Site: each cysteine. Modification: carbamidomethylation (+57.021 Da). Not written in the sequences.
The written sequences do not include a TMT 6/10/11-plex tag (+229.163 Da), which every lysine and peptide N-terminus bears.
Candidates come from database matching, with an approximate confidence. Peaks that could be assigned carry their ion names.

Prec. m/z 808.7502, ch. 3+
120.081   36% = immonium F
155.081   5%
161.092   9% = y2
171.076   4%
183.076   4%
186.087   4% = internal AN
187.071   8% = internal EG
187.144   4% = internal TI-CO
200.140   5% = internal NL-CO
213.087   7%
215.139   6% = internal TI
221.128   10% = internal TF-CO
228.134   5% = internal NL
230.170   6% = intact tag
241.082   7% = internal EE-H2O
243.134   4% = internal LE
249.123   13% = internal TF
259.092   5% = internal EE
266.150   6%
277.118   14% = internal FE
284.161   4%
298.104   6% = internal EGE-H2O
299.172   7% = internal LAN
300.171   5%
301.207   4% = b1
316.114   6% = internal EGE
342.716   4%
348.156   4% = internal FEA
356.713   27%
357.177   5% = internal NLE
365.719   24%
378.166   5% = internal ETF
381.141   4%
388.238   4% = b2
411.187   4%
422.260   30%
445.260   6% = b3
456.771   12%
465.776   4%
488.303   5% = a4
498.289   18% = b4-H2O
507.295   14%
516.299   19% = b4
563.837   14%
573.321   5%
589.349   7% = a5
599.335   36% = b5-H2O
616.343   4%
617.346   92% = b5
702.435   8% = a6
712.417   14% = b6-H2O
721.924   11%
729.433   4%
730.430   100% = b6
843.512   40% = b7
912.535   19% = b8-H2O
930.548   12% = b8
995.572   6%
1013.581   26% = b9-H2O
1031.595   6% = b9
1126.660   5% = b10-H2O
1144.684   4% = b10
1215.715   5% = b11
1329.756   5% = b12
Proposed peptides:
1. ASGATILSTLANLEGEETFEAA 0.99
Modified residues: only the fixed ones; Formula: C102[13C]4H171N24[15N]O39; Monoisotopic mass: 2423.2271 Da; Error: +0.7 ppm; Intensity explained: 75%; Backbone bonds with an ion: 13 of 21; Species: Homo sapiens; Peptide ends: one end was not made by the enzyme

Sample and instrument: The sample under study is from Homo sapiens. Conditions of this sample: material: lung tissue; clinical group: never-smoker lung adenocarcinoma without EGFR or ALK alteration; extract: tryptic peptides, high-pH reversed-phase fraction, global proteome; fraction: 13. Proteins were digested with trypsin. Measured on Q Exactive (HCD).